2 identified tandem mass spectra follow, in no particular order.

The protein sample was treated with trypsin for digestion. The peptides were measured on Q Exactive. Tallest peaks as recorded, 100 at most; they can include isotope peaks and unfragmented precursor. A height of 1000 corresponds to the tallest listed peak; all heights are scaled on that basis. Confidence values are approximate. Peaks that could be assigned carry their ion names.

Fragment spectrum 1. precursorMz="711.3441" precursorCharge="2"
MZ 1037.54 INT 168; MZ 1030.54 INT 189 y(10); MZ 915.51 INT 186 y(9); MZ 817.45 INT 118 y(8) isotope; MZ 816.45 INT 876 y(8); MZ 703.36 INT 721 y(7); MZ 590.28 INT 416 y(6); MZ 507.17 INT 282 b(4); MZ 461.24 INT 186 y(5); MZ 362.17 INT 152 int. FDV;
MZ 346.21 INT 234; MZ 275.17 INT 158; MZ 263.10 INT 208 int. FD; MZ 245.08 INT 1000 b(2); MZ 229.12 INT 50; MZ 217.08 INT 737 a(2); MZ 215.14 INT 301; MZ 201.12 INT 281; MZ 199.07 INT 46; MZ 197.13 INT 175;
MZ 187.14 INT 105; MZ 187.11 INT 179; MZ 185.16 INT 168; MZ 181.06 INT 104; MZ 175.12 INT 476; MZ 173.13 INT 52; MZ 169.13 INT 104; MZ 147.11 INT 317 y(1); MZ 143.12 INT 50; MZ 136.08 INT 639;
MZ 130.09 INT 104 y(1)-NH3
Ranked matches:
- DEFDVILEAAGDK [0.99]
Explained intensity: 63% | Measured neutral mass: 1420.674 Da

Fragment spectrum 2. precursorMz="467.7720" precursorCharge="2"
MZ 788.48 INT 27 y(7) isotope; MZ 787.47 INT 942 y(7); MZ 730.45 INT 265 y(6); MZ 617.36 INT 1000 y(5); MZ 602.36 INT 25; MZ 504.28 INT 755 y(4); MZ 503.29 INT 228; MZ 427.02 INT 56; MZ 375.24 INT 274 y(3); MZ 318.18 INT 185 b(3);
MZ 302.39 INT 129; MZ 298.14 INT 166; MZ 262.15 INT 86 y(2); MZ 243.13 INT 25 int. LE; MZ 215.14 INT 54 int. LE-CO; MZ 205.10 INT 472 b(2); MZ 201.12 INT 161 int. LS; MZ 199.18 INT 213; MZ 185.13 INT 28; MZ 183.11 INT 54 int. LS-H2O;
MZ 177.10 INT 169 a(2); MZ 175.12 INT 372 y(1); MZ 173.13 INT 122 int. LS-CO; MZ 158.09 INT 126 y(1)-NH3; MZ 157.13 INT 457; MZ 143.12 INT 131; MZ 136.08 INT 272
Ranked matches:
- FGLLELSR [0.99]
Explained intensity: 75% | Measured neutral mass: 933.529 Da